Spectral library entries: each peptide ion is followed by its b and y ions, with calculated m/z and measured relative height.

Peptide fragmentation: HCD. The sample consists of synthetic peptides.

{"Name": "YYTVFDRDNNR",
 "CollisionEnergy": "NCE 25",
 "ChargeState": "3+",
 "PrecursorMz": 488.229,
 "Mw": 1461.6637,
 "ions": [[568.776, 100.0, "y9++"], [650.307, 28.0, "y10++"], [518.252, 11.0, "y8++"], [468.718, 8.0, "y7++"], [327.134, 6.0, "b2"], [337.670, 2.0, "y5++"], [403.205, 2.0, "y3"], [428.182, 1.0, "b3"]]}

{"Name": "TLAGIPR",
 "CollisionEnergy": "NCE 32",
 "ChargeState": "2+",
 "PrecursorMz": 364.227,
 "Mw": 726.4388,
 "ions": [[513.314, 100.0, "y5"], [442.277, 22.0, "y4"], [215.139, 13.0, "b2"], [272.172, 12.0, "y2"], [175.119, 5.0, "y1"], [626.398, 4.0, "y6"], [385.256, 2.0, "y3"]]}

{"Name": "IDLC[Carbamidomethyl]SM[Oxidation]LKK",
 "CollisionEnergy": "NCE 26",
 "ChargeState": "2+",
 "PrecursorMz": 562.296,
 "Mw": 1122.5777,
 "ions": [[448.241, 100.0, "y7++"], [505.754, 58.8, "y8++"], [895.474, 41.2, "y7"], [229.118, 35.3, "b2"], [782.390, 35.3, "y6"], [1010.501, 29.4, "y8"], [622.359, 23.5, "y5"], [147.113, 17.7, "y1"], [342.202, 11.8, "b3"], [275.208, 5.9, "y2"]]}

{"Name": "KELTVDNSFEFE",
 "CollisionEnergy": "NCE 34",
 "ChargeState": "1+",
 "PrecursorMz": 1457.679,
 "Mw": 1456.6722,
 "ions": [[686.372, 100.0, "b6"], [571.345, 62.0, "b5"], [1163.558, 44.0, "b10"], [371.229, 34.0, "b3"], [887.447, 34.0, "b8"], [472.277, 26.0, "b4"], [800.415, 26.0, "b7"], [1034.515, 26.0, "b9"], [258.145, 24.0, "b2"], [1310.626, 19.0, "b11"], [295.129, 13.0, "y2"], [571.240, 5.0, "y4"], [148.060, 3.0, "y1"]]}